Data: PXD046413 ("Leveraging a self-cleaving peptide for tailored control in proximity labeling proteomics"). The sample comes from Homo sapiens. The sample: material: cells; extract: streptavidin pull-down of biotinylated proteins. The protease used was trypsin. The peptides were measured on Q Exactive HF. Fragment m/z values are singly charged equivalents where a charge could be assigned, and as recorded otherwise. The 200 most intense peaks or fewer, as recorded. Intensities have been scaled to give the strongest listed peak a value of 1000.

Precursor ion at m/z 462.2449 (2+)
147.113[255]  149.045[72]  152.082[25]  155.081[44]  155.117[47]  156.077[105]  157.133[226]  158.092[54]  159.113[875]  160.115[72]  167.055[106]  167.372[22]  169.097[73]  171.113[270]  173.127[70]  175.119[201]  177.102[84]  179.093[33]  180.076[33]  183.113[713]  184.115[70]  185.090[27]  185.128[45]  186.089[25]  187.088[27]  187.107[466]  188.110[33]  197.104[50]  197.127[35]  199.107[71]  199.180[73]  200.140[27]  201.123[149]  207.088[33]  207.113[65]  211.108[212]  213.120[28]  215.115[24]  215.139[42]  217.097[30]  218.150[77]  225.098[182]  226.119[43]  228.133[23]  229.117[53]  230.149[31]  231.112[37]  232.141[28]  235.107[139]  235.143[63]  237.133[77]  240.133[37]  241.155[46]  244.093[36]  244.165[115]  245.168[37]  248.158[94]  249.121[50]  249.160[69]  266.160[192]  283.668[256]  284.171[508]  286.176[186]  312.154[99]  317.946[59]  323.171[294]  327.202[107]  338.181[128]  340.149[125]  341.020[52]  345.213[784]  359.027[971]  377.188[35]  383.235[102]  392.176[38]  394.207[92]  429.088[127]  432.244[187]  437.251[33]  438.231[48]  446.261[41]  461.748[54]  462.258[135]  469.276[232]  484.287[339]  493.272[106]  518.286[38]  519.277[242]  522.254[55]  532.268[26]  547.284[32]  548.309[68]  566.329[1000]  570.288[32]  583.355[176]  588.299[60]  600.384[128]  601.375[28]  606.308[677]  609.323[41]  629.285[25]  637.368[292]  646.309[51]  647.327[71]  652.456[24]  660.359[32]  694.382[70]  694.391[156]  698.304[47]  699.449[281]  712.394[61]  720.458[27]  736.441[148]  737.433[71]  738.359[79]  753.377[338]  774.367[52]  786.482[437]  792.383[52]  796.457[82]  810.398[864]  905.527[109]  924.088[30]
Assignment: LGFSSSPTK
P(correct): 99%
Modified residues: none; Chemical formula: C41H66N10O14; Theoretical neutral mass: 922.4760 Da; Bond coverage: 8 of 8; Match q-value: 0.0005; Neutral mass: 922.475 Da; Order not fixed by the main ion series: none
What each peak is: 147.113: y1, 171.113: b2, 230.149: y2-H2O, 248.158: y2, 327.202: y3-H2O, 345.213: y3, 377.188: y7(2+), 432.244: y4, 519.277: y5, 588.299: y6-H2O, 606.308: y6, 753.377: y7, 792.383: y8-H2O, 810.398: y8